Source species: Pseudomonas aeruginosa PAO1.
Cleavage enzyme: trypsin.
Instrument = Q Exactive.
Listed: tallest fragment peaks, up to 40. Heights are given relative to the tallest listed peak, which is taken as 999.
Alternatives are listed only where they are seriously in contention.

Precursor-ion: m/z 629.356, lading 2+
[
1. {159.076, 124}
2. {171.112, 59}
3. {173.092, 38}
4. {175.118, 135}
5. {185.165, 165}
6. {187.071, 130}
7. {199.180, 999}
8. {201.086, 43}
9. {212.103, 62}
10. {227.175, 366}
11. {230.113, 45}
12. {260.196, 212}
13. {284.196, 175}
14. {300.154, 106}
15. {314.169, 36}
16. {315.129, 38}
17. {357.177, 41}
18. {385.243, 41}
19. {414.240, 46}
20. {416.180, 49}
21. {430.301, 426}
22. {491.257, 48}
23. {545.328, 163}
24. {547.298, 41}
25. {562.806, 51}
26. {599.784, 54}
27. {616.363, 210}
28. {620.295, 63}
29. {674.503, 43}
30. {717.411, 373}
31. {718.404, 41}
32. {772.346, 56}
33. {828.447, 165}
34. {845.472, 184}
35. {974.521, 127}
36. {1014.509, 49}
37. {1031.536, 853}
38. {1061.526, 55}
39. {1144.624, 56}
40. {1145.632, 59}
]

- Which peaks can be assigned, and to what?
  y2 +LK 260.196 | y4 +GI 430.301 | y5 +D 545.328 | y6 +A 616.363 | y7 +T 717.411 | y8 +Q 845.472 | y9 +E 974.521 | y10 +G 1031.536 | y11 +L 1144.624 | b2 +LL 227.175 | b3 +G 284.196 | y8-NH3 828.447 | y10-NH3 1014.509 | a2 199.180 | internal GE-CO 159.076 | internal LG 171.112 | internal TA 173.092 | internal GE 187.071 | internal QT-H2O 212.103 | internal QT 230.113 | internal LGE 300.154 | internal GEQ 315.129 | internal ADGI 357.177 | internal GEQT 416.180 | y11+i 1145.632

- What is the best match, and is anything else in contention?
  1. LLGEQTADGILK (99%)

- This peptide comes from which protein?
  Probable thioredoxin (PA0953, Q9I505), residues 134 to 145.

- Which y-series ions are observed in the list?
  y2, y4, y5, y6, y7, y8, y9, y10 and y11.

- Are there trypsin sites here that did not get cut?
  Missed sites: 0.